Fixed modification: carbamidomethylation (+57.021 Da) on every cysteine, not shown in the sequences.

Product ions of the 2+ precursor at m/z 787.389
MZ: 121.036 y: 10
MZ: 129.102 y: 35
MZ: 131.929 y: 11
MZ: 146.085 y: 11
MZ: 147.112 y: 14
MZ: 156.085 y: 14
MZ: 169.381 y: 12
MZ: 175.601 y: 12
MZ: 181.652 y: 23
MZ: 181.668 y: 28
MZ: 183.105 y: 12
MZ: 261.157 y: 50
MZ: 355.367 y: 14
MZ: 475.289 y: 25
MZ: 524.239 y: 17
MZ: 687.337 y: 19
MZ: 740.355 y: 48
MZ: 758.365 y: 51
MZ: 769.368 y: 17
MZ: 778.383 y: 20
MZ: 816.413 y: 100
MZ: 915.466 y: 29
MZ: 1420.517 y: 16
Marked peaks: y1 at 147.112, y2 at 261.157, y4 at 475.289, y7 at 816.413, y8 at 915.466, y13(2+) at 687.337, b8 at 758.365, y1-H2O at 129.102, b8-H2O at 740.355, parent-H2O(2+) at 778.383
Rank 1: EAEGGSKVPEDTLNK
Confidence: 0.90
Alternatives: nothing close
Mods: none
Formula: C65H108N18O27
Cleavages seen: 6 of 14
Protein match: Chaperone protein DnaK (dnaK, P9WMJ9)
Position in protein: 529-543
Taxon: Mycobacterium tuberculosis
Neutral mass: 1572.763 Da

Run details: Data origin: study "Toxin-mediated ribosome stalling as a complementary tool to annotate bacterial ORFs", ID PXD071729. The sample material stems from Mycobacterium tuberculosis H37Rv. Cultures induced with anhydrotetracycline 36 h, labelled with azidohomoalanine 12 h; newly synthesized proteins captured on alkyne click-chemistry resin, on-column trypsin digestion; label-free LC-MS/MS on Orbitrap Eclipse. Peptides were generated by digestion with trypsin. The peptides were measured on Orbitrap Eclipse.